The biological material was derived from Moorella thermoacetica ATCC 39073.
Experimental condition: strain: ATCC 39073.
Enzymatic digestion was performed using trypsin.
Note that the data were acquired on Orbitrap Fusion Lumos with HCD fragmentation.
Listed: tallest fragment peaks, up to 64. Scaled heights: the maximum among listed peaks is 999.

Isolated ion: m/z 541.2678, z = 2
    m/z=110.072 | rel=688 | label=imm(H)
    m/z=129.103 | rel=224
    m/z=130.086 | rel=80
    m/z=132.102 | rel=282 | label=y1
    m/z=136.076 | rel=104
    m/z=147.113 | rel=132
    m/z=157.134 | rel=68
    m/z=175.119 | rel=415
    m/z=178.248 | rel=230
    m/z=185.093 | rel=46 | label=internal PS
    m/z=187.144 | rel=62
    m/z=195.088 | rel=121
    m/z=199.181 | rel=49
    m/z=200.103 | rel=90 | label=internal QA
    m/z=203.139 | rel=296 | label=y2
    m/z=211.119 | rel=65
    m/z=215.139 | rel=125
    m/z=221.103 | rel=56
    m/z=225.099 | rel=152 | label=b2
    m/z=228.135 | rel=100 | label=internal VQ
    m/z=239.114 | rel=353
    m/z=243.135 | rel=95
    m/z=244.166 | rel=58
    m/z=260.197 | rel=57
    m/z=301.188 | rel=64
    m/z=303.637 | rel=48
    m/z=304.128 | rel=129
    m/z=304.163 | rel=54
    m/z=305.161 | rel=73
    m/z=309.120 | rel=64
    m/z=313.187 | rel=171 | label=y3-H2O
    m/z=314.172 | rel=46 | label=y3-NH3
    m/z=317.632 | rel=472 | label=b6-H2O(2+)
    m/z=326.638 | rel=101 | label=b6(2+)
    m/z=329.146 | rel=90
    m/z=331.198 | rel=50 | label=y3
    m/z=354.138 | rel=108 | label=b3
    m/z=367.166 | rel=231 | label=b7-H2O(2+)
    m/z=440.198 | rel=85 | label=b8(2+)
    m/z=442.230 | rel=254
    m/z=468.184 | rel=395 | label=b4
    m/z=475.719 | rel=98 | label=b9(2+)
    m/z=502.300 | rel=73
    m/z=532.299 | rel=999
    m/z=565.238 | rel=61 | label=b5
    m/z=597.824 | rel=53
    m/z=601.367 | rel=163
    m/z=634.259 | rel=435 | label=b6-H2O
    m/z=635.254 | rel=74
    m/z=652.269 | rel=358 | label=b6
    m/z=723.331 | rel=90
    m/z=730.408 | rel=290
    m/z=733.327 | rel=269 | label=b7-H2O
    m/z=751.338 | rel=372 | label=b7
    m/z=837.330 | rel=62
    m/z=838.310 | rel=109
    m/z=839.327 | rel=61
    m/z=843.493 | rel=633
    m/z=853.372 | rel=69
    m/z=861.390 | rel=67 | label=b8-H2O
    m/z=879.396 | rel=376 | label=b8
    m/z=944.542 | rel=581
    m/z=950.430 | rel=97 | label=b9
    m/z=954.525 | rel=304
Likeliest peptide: SHENPSVQAL
Probability correct: 0.99
Molecular formula: C45H72N14O17
Calculated monoisotopic mass: 1080.5200 Da
Mass error: +1.0 ppm
Share of listed intensity explained: 45%
Bonds covered: 8 of 9
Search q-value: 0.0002
Order not shown by the fragments: S1-H2